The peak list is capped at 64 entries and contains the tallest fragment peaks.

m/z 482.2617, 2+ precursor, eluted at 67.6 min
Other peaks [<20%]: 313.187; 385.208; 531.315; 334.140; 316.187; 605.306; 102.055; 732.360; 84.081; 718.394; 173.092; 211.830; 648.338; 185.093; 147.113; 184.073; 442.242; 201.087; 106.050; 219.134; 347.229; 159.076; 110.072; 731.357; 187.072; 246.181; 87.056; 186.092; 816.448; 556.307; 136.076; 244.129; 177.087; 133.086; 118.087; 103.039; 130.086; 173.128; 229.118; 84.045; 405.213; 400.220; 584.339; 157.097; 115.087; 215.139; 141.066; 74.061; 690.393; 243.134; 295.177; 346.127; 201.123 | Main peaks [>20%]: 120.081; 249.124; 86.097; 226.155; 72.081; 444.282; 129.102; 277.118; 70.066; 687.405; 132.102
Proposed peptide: FEGVSPKSL, 99%
Modifications: none | Calculated mass: 962.5073 Da | Error: +1.6 ppm | Share of listed intensity explained: 71% | Backbone bonds with an ion: 8 of 8 | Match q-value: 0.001 | Order taken from the database: none
Fragment annotation:
132.102	y1 +L
219.134	y2 +S
347.229	y3 +K
444.282	y4 +P
531.315	y5 +S
687.405	y7 +GV
816.448	y8 +E
277.118	b2 +FE
334.140	b3 +G
201.123	y2-H2O
249.124	a2
129.102	internal GV-CO
157.097	internal GV
159.076	internal EG-CO
185.093	internal SP
187.072	internal EG
226.155	internal PK
244.129	internal GVS
295.177	internal SPK-H2O
313.187	internal SPK
400.220	internal SPKS
70.066	imm(P)
72.081	imm(V)
84.045	imm(E-H2O)
84.081	imm(K-NH3)
86.097	imm(L/I)
102.055	imm(E)
120.081	imm(F)

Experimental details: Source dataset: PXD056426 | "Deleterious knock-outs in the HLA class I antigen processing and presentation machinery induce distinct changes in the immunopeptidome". The biological material was derived from Homo sapiens. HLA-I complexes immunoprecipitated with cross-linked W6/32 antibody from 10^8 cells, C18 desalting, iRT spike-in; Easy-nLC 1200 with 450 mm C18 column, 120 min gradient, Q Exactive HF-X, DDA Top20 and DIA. Recorded for this sample: strain: HAP1; material: cultured cells; extract: HLA class I immunopeptides (W6/32 immunoprecipitation). No digest: the peptides were measured without adding a protease. Fragmentation = HCD.